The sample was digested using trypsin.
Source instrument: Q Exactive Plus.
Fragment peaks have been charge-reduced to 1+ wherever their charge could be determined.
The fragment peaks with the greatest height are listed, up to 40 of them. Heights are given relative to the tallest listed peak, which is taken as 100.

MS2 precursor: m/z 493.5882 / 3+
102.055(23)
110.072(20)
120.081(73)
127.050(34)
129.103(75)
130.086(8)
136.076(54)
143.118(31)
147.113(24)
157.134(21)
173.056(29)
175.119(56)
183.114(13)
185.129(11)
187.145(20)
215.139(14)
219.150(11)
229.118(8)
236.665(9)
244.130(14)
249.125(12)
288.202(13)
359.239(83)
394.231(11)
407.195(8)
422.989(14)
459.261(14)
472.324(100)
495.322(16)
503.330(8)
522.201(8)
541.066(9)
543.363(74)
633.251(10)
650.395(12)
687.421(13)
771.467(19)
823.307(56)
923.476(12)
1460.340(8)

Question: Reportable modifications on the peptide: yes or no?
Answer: Nope.

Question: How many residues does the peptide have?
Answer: A total of 13 residues.

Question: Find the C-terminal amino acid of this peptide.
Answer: Residue: arginine (R).

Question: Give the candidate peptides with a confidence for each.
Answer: GDEYDKDIALAIR
Assignment confidence: very high, 99%

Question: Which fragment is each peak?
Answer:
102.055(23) Imm-E
110.072(20) none
120.081(73) none
127.050(34) none
129.103(75) none
130.086(8) none
136.076(54) Imm-Y
143.118(31) none
147.113(24) none
157.134(21) internal-IA-CO
173.056(29) b2
175.119(56) y1
183.114(13) none
185.129(11) internal-IA
187.145(20) none
215.139(14) none
219.150(11) none
229.118(8) internal-DI
236.665(9) y4 2+
244.130(14) internal-DK
249.125(12) none
288.202(13) y2
359.239(83) y3
394.231(11) none
407.195(8) none
422.989(14) none
459.261(14) none
472.324(100) y4
495.322(16) none
503.330(8) none
522.201(8) none
541.066(9) none
543.363(74) y5
633.251(10) none
650.395(12) none
687.421(13) none
771.467(19) y7
823.307(56) b7
923.476(12) none
1460.340(8) none

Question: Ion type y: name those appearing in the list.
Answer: y1, y2, y3, y4, y5 and y7.